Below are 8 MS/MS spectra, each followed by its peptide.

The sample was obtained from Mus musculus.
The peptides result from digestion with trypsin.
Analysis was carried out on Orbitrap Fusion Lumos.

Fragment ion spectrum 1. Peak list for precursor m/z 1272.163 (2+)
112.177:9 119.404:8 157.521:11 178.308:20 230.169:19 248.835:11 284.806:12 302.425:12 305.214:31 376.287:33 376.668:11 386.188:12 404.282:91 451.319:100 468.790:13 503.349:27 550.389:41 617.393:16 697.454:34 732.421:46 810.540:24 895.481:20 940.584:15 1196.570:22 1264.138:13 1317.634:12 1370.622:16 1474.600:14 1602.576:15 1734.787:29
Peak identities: 451.319 = y1 +K(tmtpro) | 550.389 = y2 +V | 697.454 = y3 +F | 810.540 = y4 +L | 404.282 = b1 +(tmtpro)-V | 503.349 = b2 +V | 617.393 = b3 +N | 732.421 = b4 +D | 895.481 = b5 +Y | 1196.570 = b8 +GED | 1370.622 = b10 +SS | 376.287 = a1 | 305.214 = intact tag
Putative peptide: (tmtpro)-VVNDYGEDSSYAELFVK(tmtpro)
Certainty: secure, 99%
Lower-ranked matches: none
Share of listed intensity explained: 68%
Cleavages seen: 11 of 16
Taxon: Mus musculus

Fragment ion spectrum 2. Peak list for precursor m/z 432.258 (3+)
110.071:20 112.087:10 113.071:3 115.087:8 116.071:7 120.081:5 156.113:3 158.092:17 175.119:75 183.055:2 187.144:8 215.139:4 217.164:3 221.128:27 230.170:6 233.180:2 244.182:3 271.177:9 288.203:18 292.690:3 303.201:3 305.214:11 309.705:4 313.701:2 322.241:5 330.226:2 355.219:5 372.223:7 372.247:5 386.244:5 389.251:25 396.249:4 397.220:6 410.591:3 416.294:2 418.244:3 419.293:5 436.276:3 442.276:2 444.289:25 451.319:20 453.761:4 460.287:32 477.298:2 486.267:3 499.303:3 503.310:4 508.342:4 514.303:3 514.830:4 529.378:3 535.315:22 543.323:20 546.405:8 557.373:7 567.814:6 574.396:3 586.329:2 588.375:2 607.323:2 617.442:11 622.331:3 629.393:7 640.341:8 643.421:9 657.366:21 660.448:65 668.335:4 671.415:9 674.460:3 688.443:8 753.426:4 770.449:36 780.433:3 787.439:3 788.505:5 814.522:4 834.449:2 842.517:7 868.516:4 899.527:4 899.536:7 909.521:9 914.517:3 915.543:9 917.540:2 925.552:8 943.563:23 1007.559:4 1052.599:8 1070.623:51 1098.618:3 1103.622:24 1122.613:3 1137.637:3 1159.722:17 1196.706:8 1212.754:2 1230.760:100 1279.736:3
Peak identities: 175.119 = y1 +R | 288.203 = y2 +L | 389.251 = y3 +T | 460.287 = y4 +A | 607.323 = y5 +M(ox) | 834.449 = y7 +LN | 574.396 = b2 +(tmtpro)-RL | 688.443 = b3 +N | 418.244 = b4(2+) +M(ox) | 453.761 = b5(2+) +A | 1007.559 = b6 +T | 158.092 = y1-17 | 271.177 = y2-17 | 372.223 = y3-17 | 442.276 = y4-18 | 543.323 = y5-64 | 657.366 = y6-64 | 770.449 = y7-64 | 557.373 = b2-17 | 671.415 = b3-17 | 842.517 = b5-64 | 943.563 = b6-64 | 1103.622 = b7-17 | 546.405 = a2 | 660.448 = a3 | 112.087 = Imm-R-17 | 305.214 = intact tag
Putative peptide: (tmtpro)-RLNM(ox)ATLR
Certainty: secure, 99%
Lower-ranked matches: none
Share of listed intensity explained: 44%
Cleavages seen: 7 of 7
Taxon: Mus musculus

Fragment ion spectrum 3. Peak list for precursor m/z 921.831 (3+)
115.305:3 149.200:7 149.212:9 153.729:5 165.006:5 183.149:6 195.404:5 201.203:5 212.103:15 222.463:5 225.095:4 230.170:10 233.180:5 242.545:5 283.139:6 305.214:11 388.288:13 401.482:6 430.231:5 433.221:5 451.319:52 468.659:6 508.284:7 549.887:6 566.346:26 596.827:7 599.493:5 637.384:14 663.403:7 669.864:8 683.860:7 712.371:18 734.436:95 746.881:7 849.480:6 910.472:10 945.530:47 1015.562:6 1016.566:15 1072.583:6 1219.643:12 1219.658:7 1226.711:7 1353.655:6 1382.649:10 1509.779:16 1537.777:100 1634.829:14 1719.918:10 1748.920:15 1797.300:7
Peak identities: 451.319 = y1 +K[+304.2071] | 566.346 = y2 +D | 637.384 = y3 +A | 734.436 = y4 +P | 945.530 = y6 +PN | 1016.566 = y7 +A | 1226.711 = y9 +PL | 1748.920 = y14 | 1015.562 = b3 +[+304.2071]-C[+45.9877]K[+304.2071]E | 508.284 = b3(2+) | 1072.583 = b4 +G | 1219.643 = b5 +F | 683.860 = b6(2+) +F | 712.371 = b7(2+) +G | 1537.777 = b8 +N | 1634.829 = b9 +P | 1509.779 = a8 | 212.103 = internal NP | 283.139 = internal APN | 305.214 = intact tag
Putative peptide: [+304.2071]-C[+45.9877]K[+304.2071]EGFFGNPLAPNPADK[+304.2071]
Certainty: probable, 90%
Lower-ranked matches: none
Taxon: Mus musculus

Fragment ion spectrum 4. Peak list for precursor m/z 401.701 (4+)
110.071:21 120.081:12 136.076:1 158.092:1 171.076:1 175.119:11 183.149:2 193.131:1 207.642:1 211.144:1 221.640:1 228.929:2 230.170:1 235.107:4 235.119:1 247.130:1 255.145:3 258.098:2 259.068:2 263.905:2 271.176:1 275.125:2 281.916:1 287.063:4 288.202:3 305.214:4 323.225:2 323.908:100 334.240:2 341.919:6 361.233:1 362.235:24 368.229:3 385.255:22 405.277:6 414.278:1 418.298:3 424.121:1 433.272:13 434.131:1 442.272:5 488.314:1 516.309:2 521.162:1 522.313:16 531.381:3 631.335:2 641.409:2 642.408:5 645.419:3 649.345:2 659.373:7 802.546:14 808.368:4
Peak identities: 175.119 = y1 +R | 288.202 = y2 +L | 385.255 = y3 +P | 193.131 = y3(2+) | 522.313 = y4 +H | 659.373 = y5 +H | 808.368 = y6 +C[+45.9877] | 362.235 = b1 +[+304.2071]-G | 433.272 = b2 +A | 649.345 = b4 +TD | 158.092 = y1-17 | 271.176 = y2-17 | 368.229 = y3-17 | 516.309 = b3-18 | 631.335 = b4-18 | 334.240 = a1 | 405.277 = a2 | 183.149 = internal PL-28 | 211.144 = internal PL | 235.119 = internal HP | 247.130 = internal HH-28 | 259.068 = internal C[+45.9877]H-28 | 275.125 = internal HH | 287.063 = internal C[+45.9877]H | 424.121 = internal C[+45.9877]HH | 434.131 = internal FC[+45.9877]H | 110.071 = Imm-H | 120.081 = Imm-F | 305.214 = intact tag
Putative peptide: [+304.2071]-GATDFC[+45.9877]HHPLR
Certainty: probable, 90%
Lower-ranked matches: none
Taxon: Mus musculus

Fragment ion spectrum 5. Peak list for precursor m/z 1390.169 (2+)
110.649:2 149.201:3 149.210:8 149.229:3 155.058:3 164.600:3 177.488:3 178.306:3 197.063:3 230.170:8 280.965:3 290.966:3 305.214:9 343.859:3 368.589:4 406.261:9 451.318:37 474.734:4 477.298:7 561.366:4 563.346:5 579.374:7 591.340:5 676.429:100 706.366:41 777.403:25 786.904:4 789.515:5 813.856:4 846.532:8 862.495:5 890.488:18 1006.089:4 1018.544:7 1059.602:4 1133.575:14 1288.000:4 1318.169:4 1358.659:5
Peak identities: 451.318 = y1 +K[+304.2071] | 579.374 = y2 +Q | 676.429 = y3 +P | 789.515 = y4 +L | 846.532 = y5 +G | 406.261 = b1 +[+304.2071]-T | 477.298 = b2 +A | 591.340 = b3 +N | 706.366 = b4 +D | 777.403 = b5 +A | 890.488 = b6 +I | 1018.544 = b7 +Q | 1133.575 = b8 +D | 561.366 = y2-18 | 563.346 = a3 | 862.495 = a6 | 305.214 = intact tag
Putative peptide: [+304.2071]-TANDAIQDM[+15.9949]LC[+45.9877]DM[+15.9949]EGLPQK[+304.2071]
Certainty: probable, 90%
Lower-ranked matches: none
Taxon: Mus musculus

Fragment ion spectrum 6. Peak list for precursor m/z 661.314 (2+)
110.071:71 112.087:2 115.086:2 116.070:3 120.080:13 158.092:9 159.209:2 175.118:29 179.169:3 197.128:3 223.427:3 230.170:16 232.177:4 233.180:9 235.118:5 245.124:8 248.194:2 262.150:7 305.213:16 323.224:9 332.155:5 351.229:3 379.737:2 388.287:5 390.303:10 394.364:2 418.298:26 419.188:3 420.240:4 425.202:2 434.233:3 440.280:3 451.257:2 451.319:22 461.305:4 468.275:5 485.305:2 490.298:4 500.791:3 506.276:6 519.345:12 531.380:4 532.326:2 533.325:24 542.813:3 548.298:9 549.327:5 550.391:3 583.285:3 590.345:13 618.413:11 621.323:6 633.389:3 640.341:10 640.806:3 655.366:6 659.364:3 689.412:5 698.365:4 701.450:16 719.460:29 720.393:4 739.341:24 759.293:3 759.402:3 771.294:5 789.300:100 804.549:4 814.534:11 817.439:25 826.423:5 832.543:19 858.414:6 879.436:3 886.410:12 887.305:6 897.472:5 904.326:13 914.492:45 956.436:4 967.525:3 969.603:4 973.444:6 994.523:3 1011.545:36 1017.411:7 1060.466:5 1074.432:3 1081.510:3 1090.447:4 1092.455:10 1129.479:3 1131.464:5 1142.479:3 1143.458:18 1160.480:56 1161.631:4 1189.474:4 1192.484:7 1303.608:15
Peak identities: 175.118 = y1 +R | 262.150 = y2 +S | 583.285 = y5 +FSS | 789.300 = y7 +GC[+45.9877] | 904.326 = y8 +D | 418.298 = b1 +[+304.2071]-L | 533.325 = b2 +D | 590.345 = b3 +G | 739.341 = b4 +C[+45.9877] | 886.410 = b5 +F | 973.444 = b6 +S | 1060.466 = b7 +S | 158.092 = y1-17 | 245.124 = y2-17 | 332.155 = y3-17 | 419.188 = y4-17 | 771.294 = y7-18 | 887.305 = y8-17 | 390.303 = a1 | 858.414 = a5 | 112.087 = Imm-R-17 | 120.080 = Imm-F | 305.213 = intact tag
Putative peptide: [+304.2071]-LDGC[+45.9877]FSSSR
Certainty: probable, 90%
Lower-ranked matches: none
Taxon: Mus musculus

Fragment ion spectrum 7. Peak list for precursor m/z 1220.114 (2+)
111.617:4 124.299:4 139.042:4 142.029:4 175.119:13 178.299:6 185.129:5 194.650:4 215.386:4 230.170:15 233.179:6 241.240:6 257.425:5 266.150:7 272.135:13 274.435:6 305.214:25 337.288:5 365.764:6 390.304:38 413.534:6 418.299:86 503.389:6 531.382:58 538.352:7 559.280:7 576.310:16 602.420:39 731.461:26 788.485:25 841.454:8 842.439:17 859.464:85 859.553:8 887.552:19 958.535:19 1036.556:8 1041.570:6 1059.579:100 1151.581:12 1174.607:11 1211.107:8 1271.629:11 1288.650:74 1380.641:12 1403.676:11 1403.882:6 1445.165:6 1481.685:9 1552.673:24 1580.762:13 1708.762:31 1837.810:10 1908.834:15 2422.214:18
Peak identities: 175.119 = y1 +R | 576.310 = y5 | 859.464 = y8 +PSV | 958.535 = y9 +V | 1059.579 = y10 +T | 1174.607 = y11 +D | 1288.650 = y12 +N | 1403.676 = y13 +D | 1552.673 = y14 +C[+45.9877] | 1708.762 = y16 +GV | 1837.810 = y17 +E | 1908.834 = y18 +A | 418.299 = b1 +[+304.2071]-L | 531.382 = b2 +L | 602.420 = b3 +A | 731.461 = b4 +E | 788.485 = b5 +G | 887.552 = b6 +V | 1036.556 = b7 +C[+45.9877] | 1151.581 = b8 +D | 1380.641 = b10 +ND | 1481.685 = b11 +T | 1580.762 = b12 +V | 272.135 = y2-17 | 559.280 = y5-17 | 841.454 = y8-18 | 842.439 = y8-17 | 1041.570 = y10-18 | 1271.629 = y12-17 | 390.304 = a1 | 503.389 = a2 | 859.553 = a6 | 1211.107 = precursor-18(2+) | 185.129 = internal LA | 305.214 = intact tag
Putative peptide: [+304.2071]-LLAEGVC[+45.9877]DNDTVPSVSSINR
Certainty: probable, 90%
Lower-ranked matches: none

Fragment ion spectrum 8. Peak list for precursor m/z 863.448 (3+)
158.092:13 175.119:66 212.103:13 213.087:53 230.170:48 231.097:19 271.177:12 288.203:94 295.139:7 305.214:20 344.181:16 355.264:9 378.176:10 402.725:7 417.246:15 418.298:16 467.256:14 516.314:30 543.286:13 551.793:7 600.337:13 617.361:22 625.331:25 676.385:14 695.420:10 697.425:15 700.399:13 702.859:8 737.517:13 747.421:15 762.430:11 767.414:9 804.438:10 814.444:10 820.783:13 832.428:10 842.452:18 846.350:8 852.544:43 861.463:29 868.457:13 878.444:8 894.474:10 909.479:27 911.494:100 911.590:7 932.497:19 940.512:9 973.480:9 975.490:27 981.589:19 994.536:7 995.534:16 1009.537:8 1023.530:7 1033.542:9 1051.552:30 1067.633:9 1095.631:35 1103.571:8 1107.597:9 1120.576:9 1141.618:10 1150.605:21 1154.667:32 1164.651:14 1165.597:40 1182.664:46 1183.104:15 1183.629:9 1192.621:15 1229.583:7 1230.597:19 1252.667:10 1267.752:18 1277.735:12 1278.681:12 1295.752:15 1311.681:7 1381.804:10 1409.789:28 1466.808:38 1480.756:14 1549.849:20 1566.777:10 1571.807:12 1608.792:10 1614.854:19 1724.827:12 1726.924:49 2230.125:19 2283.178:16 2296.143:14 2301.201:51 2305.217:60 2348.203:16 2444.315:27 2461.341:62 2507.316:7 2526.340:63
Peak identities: 175.119 = y1 +R | 288.203 = y2 +L | 417.246 = y3 +E | 516.314 = y4 +V | 617.361 = y5 +T | 878.444 = y7 +NM(ox) | 975.490 = y8 +P | 737.517 = b1 +(tmtpro)-K(tmtpro) | 852.544 = b2 +D | 981.589 = b3 +E | 1095.631 = b4 +N | 1182.664 = b5 +S | 1295.752 = b6 +I | 1409.789 = b7 +N | 1466.808 = b8 +G | 158.092 = y1-17 | 271.177 = y2-17 | 600.337 = y5-17 | 700.399 = y6-64 | 814.444 = y7-64 | 911.494 = y8-64 | 1164.651 = b5-18 | 1277.735 = b6-18 | 1549.849 = b9-64 | 1067.633 = a4 | 1154.667 = a5 | 1267.752 = a6 | 305.214 = intact tag
Putative peptide: (tmtpro)-K(tmtpro)DENSINGM(ox)PNM(ox)TVELR
Certainty: secure, 99%
Lower-ranked matches: none
Share of listed intensity explained: 38%
Cleavages seen: 15 of 16
Taxon: Mus musculus